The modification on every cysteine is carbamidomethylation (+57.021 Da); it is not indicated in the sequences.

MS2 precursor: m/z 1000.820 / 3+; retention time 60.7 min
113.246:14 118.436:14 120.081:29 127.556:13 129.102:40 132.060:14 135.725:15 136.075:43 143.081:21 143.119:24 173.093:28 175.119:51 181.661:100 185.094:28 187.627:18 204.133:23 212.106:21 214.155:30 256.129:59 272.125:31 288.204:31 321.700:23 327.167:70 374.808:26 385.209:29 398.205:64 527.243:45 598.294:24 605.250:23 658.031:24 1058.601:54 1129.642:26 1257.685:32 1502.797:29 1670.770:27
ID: [Acetyl]-AAAAAEASGPSCSSAAAAAGAGAAGVSEWLVLR
Reliability: 90%
Not ruled out: none found
Modifications: acetylation on the N-terminus
Calculated monoisotopic mass: 2999.4407 Da
Cleavages seen: 11 of 32
Protein match: Dual E2 ubiquitin-conjugating enzyme/E3 ubiquitin-protein ligase BIRC6 (Birc6, O88738)
Protein positions: 30-62
Organism: Mus musculus
Ion assignments:
113.246 14 unassigned
118.436 14 unassigned
120.081 29 unassigned
127.556 13 unassigned
129.102 40 unassigned
132.060 14 unassigned
135.725 15 unassigned
136.075 43 unassigned
143.081 21 int. AA
143.119 24 unassigned
173.093 28 unassigned
175.119 51 y1
181.661 100 unassigned
185.094 28 b2
187.627 18 unassigned
204.133 23 unassigned
212.106 21 unassigned
214.155 30 unassigned
256.129 59 b3
272.125 31 int. AAE
288.204 31 y2
321.700 23 unassigned
327.167 70 b4
374.808 26 unassigned
385.209 29 unassigned
398.205 64 b5
527.243 45 b6
598.294 24 b7
605.250 23 unassigned
658.031 24 unassigned
1058.601 54 y9
1129.642 26 y10
1257.685 32 y12
1502.797 29 unassigned
1670.770 27 unassigned

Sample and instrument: Sample source (organism): Mus musculus. Sample conditions: material: keratinocytes; genotype: Cre-inducible TurboID-MAP3K1 transgenic. The proteins had been digested by trypsin. The instrument was Orbitrap Eclipse, and the fragmentation method was HCD.